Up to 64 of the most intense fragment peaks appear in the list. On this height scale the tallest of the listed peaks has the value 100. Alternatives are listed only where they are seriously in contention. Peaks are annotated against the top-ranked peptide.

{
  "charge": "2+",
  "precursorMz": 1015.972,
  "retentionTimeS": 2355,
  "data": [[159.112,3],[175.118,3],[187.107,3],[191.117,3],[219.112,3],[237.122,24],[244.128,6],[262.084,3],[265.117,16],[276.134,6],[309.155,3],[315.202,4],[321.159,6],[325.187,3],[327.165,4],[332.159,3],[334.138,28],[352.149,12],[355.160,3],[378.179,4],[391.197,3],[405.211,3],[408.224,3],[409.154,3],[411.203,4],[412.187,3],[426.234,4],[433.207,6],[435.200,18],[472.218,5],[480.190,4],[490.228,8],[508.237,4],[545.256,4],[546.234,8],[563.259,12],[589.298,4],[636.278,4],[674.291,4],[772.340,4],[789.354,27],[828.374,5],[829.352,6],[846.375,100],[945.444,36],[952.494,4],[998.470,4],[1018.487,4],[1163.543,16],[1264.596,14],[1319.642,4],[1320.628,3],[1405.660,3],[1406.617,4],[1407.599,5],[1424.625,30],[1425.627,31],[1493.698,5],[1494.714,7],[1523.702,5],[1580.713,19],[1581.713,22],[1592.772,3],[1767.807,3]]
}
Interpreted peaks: [(321.159, "y2"), (378.179, "y3"), (435.200, "y4"), (563.259, "y5"), (789.354, "y7"), (846.375, "y8"), (945.444, "y9"), (1163.543, "y11"), (1264.596, "y12"), (1424.625, "y13"), (1523.702, "y14"), (1580.713, "y15"), (265.117, "b2"), (352.149, "b3"), (508.237, "b5"), (546.234, "y5-NH3"), (674.291, "y6-H2O"), (829.352, "y8-NH3"), (998.470, "y10-H2O"), (1406.617, "y13-H2O"), (1407.599, "y13-NH3"), (334.138, "b3-H2O"), (433.207, "b4-H2O"), (490.228, "b5-H2O"), (589.298, "b6-H2O"), (237.122, "a2"), (159.112, "SV-CO internal"), (187.107, "SV internal"), (191.117, "FA-CO internal"), (219.112, "FA internal"), (244.128, "SVG internal"), (262.084, "C(cam)T internal"), (325.187, "AVGP internal"), (355.160, "PEQ internal"), (409.154, "C(cam)TF internal"), (480.190, "C(cam)TFA internal"), (1425.627, "y13 iso1"), (1581.713, "y15 iso1")]
Best match: TYSVGVC(cam)TFAVGPEQGGC(pam)K (confidence 0.75)
Observed mass: 2029.929 Da

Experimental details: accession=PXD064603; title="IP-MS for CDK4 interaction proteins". The sample was prepared from Homo sapiens. Recorded for this sample: strain: HEK-293T; material: cells; genotype: Flag empty vector; treatment: anti-Flag immunoprecipitation; time: 48 h after transfection; extract: Flag M2-agarose pull-down, SDS-PAGE. Enzyme used for proteolysis: trypsin. Peptides were fragmented with HCD and the spectra were recorded on Orbitrap Fusion Lumos.